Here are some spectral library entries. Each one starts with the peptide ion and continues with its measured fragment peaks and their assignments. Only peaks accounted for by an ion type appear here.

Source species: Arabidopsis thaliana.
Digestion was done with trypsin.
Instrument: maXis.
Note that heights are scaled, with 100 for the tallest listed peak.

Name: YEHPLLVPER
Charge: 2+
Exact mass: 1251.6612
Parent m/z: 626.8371
#m/z (Th),abundance,label
384.1870,11,y3-NH3+
401.2145,10,y3+
412.1615,10,b3-H2O+
412.2552,6,y7++
430.1709,23,b3+
480.7855,9,y8++
483.2531,5,y4-NH3+
500.2824,7,y4+
613.3658,11,y5+
726.4557,10,y6+
823.5032,100,y7+
960.5637,6,y8+
Assignment confidence: 0.99

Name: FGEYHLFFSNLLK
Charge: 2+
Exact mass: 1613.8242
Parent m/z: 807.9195
#m/z (Th),abundance,label
334.1383,31,b3+
574.3533,43,y5+
634.2617,89,b5+
721.4213,33,y6+
747.3452,57,b6+
868.4897,100,y7+
981.5814,96,y8+
1118.6329,58,y9+
Assignment confidence: 0.99